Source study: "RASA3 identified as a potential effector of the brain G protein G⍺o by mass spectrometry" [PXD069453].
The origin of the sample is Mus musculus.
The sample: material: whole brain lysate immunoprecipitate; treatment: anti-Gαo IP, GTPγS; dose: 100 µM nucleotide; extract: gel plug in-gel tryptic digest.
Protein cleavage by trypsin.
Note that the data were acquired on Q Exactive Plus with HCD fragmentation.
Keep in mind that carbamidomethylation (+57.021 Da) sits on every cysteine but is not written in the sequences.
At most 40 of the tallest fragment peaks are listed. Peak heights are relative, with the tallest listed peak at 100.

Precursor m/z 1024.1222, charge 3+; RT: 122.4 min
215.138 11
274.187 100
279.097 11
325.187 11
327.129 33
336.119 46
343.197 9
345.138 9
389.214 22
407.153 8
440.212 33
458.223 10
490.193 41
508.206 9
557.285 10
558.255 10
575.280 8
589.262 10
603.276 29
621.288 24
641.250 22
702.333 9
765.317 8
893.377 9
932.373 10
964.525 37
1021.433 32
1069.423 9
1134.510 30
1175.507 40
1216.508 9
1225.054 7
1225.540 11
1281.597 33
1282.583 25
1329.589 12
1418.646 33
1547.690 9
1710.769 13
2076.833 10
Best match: YDGATIVPGDQGADYQHFIQQCTDDVR as its M+1 isotope
P(correct): 70%
Not ruled out: YDGATIVPGDQGADYQ(+0.98)HFIQQCTDDVR (confidence 20%)
Deamidation and a 13C precursor both add about 1 Da.
From protein: Coactosin-like protein (Cotl1, Q9CQI6) | Observed mass: 3069.345 Da (M+1 peak)
Peaks accounted for (first sequence):
internal TI: 215.138
y2: 274.187
b2: 279.097
b3: 336.119
internal GATI: 343.197
internal DGAT: 345.138
y3: 389.214
b4: 407.153
b5-H2O: 490.193
b5: 508.206
b6-H2O: 603.276
b6: 621.288
y6: 765.317
y7: 893.377
y8: 1021.433
y9: 1134.510
y20++: 1175.507
y21++: 1225.054
y10: 1281.597
y11: 1418.646